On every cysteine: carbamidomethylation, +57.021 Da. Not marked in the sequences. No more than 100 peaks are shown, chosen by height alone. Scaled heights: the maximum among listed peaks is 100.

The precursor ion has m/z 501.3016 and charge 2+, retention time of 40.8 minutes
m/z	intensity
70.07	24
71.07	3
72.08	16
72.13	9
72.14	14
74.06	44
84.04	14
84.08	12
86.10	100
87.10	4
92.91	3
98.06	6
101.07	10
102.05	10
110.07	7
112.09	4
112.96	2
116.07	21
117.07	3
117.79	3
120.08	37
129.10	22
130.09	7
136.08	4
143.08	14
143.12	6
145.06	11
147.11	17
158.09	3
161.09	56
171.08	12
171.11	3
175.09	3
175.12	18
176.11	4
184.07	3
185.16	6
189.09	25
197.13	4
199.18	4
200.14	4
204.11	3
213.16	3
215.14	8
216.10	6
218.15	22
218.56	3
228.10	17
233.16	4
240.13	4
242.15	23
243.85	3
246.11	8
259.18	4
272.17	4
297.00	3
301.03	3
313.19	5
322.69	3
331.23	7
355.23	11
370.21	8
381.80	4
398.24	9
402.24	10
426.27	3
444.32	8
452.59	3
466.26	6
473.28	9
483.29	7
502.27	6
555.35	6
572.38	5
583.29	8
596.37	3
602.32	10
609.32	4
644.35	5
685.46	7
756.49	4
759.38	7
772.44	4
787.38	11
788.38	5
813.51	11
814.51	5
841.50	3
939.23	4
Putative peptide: TSGALQLIAK (confidence 99%)
Calculated monoisotopic mass: 1000.5917 Da
Intensity explained: 56%
Bond coverage: 8 of 9
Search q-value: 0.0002
Source protein: Glycosyltransferase (NITMOv2_4084, A0A0K2GIN6)
Residues: 234-243
Protein's organism: Nitrospira moscoviensis
Observed mass: 1000.589 Da
Peak labels: 147.11 = y1 | 218.15 = y2 | 331.23 = y3 | 444.32 = y4 | 572.38 = y5 | 685.46 = y6 | 756.49 = y7 | 813.51 = y8 | 189.09 = b2 | 246.11 = b3 | 129.10 = y1-18 | 130.09 = y1-17 | 200.14 = y2-18 | 555.35 = y5-17 | 171.08 = b2-18 | 228.10 = b3-18 | 74.06 = a1 | 161.09 = a2 | 117.07 = internal-SG-28 | 145.06 = internal-SG | 216.10 = internal-SGA | 242.15 = internal-LQ | 313.19 = internal-ALQ | 355.23 = internal-LQL | 370.21 = internal-GALQ | 426.27 = internal-ALQL | 84.04 = imm Q-17 | 84.08 = imm K-17 | 86.10 = imm L/I | 101.07 = imm Q | 87.10 = imm L/I 13C | 814.51 = y8 13C
Probable co-eluting peptide: RPNTGGFGLEAAGVR (3+, m/z 501.27): 175.12 = y1 | 402.24 = y4 | 473.28 = y5 | 583.29 = b6 | 602.32 = y6 | 787.38 = b8

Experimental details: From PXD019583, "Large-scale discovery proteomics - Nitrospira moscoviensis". Taxon: Nitrospira moscoviensis. Conditions of this sample: run type: fraction series; strain: M-1; genome: NZ_CP011801.1; material: cells; medium: NOB mineral salts medium with nitrite; setting: membrane bioreactor, steady state; extract: soluble protein fraction, high pH reversed-phase fractionated; fraction: high pH fraction 5. Digested with trypsin. Spectra were acquired on Q Exactive.